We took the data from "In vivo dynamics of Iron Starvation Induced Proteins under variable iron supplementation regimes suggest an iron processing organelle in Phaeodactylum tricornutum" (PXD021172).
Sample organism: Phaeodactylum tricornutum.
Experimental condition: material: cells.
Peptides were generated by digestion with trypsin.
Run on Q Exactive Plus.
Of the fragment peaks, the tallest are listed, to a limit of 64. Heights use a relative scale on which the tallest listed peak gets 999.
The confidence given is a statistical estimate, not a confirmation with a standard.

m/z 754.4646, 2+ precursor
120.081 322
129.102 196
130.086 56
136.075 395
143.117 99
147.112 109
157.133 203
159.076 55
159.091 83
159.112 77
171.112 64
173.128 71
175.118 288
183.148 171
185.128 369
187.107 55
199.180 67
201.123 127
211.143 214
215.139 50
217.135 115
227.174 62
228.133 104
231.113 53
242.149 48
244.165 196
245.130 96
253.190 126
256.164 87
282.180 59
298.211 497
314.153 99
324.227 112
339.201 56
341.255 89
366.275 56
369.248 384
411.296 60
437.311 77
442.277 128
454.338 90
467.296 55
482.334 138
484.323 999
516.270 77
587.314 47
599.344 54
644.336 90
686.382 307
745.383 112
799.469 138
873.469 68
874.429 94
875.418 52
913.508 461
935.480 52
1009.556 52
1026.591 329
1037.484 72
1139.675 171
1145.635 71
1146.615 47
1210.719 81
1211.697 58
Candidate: ALLALLNISDPIVR (prob. 99%)
Modified residues: none | Elemental formula: C69H122N18O19 | Error: +0.9 ppm | Protein match: Uncharacterized protein (PHATRDRAFT_12346, B7FYN5) | Location: 338-351 | Protein's organism: Phaeodactylum tricornutum | Residues the ladder does not order: A1-L2, P11-V13
Peak labels: y4 (484.32) | b3 (298.21) | y8 (913.51) | b4 (369.25) | b2 (185.13) | y9 (1026.59) | y6 (686.38) | y1 (175.12) | internal-PI (211.14) | a2 (157.13) | internal-PI-CO (183.15) | y10 (1139.68) | b5 (482.33) | y7 (799.47) | internal-IS (201.12) | internal-LN (228.13) | a5 (454.34) | a4 (341.26) | y11 (1210.72) | internal-IS-CO (173.13) | internal-LL-CO (199.18) | internal-LL (227.17) | internal-LLAL (411.30) | y4-NH3 (467.30) | y5 (599.34) | y9-NH3 (1009.56)